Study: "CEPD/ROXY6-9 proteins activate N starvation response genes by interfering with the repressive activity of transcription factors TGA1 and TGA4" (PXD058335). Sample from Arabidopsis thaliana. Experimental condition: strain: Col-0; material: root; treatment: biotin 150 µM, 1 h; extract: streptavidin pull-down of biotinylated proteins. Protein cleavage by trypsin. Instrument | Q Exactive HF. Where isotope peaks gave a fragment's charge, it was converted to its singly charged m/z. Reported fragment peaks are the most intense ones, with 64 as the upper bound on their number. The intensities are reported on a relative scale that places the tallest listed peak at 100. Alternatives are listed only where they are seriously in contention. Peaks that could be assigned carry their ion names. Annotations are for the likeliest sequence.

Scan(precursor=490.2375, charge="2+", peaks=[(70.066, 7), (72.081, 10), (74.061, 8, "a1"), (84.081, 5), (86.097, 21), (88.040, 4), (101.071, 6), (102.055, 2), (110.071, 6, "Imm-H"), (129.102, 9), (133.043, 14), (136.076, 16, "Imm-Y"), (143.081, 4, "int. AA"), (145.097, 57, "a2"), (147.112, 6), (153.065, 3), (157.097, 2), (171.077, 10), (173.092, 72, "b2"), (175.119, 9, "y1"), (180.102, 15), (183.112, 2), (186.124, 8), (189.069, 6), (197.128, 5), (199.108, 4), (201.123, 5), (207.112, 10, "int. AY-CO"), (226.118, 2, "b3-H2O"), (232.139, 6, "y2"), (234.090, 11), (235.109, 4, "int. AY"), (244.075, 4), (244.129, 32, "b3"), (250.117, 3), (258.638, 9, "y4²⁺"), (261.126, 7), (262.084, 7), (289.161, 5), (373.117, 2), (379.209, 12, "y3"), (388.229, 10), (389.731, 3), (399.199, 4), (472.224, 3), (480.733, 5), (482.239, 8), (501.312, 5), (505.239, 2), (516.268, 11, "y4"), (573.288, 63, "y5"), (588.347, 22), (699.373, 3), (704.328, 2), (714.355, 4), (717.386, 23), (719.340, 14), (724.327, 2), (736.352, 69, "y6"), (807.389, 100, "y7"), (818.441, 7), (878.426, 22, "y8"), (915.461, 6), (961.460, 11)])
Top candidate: TAAYGHFGR
Estimated probability: 0.90
Lower-ranked matches: none
Theoretical neutral mass: 978.4672 Da | Matched intensity: 62% | Measured neutral mass: 978.460 Da